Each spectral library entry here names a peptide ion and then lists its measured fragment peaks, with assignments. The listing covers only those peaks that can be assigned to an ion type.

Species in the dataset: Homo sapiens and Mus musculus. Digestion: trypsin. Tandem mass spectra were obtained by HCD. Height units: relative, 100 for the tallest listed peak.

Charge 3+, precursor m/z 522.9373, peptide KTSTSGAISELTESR
- 175.12;55 [y1+]
- 262.15;29 [y2+]
- 492.24;72 [y4+]
- 605.33;77 [y5+]
- 633.32;78 [b7+]
- 734.36;28 [y6+]
- 803.38;24 [y7-H2O+]
- 821.40;100 [y7+]
- 962.47;26 [b10+]
Confidence: 99%

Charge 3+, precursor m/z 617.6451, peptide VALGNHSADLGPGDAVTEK
- 110.07;100 [Imm-H]
- 129.10;58 [y1-H2O+]
- 130.09;21 [y1-NH3+]
- 143.12;47 [a2+]
- 147.11;33 [y1+]
- 171.11;40 [b2+]
- 377.20;31 [y3+]
- 408.71;82 [y8++]
- 542.27;31 [y11-H2O++]
- 547.31;21 [y5+]
- 719.35;39 [y7+]
- 798.40;15 [y8-H2O+]
- 816.40;53 [y8+]
- 840.91;30 [y17++]
- 865.42;55 [b9+]
- 873.43;46 [y9+]
- 876.44;29 [y18++]
- 1035.52;28 [b11+]
- 1172.57;12 [y12+]
Confidence: 99%

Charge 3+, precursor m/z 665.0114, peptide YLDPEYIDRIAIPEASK
- 129.10;10 [y1-H2O+]
- 130.09;5 [y1-NH3+]
- 136.08;100 [Imm-Y]
- 147.11;11 [y1+]
- 183.15;13 [int(IP-CO)]
- 211.14;5 [int(IP)]
- 227.10;9 [int(PE)]
- 234.15;12 [y2+]
- 249.16;58 [a2+]
- 277.15;16 [b2+]
- 298.14;5 [int(PEA)]
- 305.18;9 [y3+]
- 392.18;11 [b3+]
- 531.28;39 [y5+]
- 534.62;7 [y14+++]
- 688.39;12 [y12++]
- 752.90;7 [y13++]
- 792.42;6 [y14-H2O++]
- 801.43;64 [y14++]
- 858.95;30 [y15++]
- 915.48;6 [y16++]
Confidence: 99%

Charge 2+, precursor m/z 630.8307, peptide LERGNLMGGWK
- 129.10;51 [y1-H2O+]
- 130.09;45 [y1-NH3+]
- 147.11;69 [y1+]
- 159.09;74 [Imm-W]
- 333.19;18 [y2+]
- 390.21;10 [y3+]
- 447.23;27 [y4+]
- 509.77;13 [y9++]
- 578.27;13 [y5+]
- 621.83;17 [precursor-H2O++]
- 622.32;16 [precursor-NH3++]
- 683.38;18 [b6+]
- 814.42;35 [b7+]
- 871.45;27 [b8+]
- 900.47;18 [a9+]
- 928.47;100 [b9+]
- 1086.55;65 [a10+]
- 1114.54;47 [b10+]
Confidence: 99%

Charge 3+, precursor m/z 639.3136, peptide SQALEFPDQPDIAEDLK
- 120.08;80 [Imm-F]
- 129.10;67 [y1-H2O+]
- 130.09;38 [y1-NH3+]
- 147.11;99 [y1+]
- 216.10;39 [b2+]
- 260.20;24 [y2+]
- 287.13;32 [b3+]
- 341.15;29 [int(PDQ)]
- 397.21;24 [int(PDIA)]
- 450.74;21 [y8++]
- 529.27;21 [b5+]
- 575.30;26 [y5+]
- 803.42;25 [y7+]
- 900.47;100 [y8+]
Confidence: 99%